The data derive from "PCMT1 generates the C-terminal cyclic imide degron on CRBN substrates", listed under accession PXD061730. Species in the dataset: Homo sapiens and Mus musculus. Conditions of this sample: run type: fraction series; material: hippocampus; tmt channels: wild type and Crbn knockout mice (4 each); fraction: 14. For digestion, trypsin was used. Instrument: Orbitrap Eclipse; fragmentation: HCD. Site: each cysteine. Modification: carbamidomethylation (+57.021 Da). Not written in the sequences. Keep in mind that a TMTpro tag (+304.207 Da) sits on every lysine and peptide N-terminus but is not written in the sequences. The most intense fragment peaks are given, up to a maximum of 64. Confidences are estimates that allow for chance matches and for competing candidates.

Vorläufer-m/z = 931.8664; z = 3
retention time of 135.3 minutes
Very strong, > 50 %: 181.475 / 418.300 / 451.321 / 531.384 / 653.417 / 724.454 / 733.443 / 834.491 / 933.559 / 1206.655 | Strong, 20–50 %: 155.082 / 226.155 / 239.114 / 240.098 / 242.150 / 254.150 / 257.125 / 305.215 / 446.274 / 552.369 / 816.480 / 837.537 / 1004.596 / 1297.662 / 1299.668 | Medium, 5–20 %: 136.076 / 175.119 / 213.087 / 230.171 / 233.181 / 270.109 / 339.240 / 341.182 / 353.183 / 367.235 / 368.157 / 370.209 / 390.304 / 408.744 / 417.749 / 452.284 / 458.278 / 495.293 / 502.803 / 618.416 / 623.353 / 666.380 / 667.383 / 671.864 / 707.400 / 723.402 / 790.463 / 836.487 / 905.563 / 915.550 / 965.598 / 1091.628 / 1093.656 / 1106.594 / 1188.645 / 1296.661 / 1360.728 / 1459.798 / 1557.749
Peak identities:
- 451.321: y1 +K
- 552.369: y2 +T
- 653.417: y3 +T
- 724.454: y4 +A
- 837.537: y5 +L
- 965.598: y6 +Q
- 1093.656: y7 +Q
- 1188.645: y20++
- 418.300: b1 +L
- 531.384: b2 +L
- 618.416: b3 +S
- 733.443: b4 +D
- 834.491: b5 +T
- 933.559: b6 +V
- 1004.596: b7 +A
- 1091.628: b8 +S
- 1206.655: b9 +D
- 1360.728: b11 +PG
- 1459.798: b12 +V
- 816.480: b5-H2O
- 915.550: b6-H2O
- 390.304: a1
- 905.563: a6
- 155.082: internal-PG
- 213.087: internal-DP
- 242.150: internal-LQ
- 254.150: internal-PGV
- 257.125: internal-QQ
- 270.109: internal-DPG
- 367.235: internal-PGVL
- 370.209: internal-LQQ
- 495.293: internal-PGVLQ
- 623.353: internal-PGVLQQ
- 305.215: whole tag
Candidate: LLSDTVASDPGVLQQQLATTK
P(correct): 99%
Mods: only the fixed ones
Error: -0.2 ppm
Explained intensity: 70%
Cleavages seen: 18 of 20
Species: Mus musculus
Order not shown by the fragments: P10-G11, L13-Q14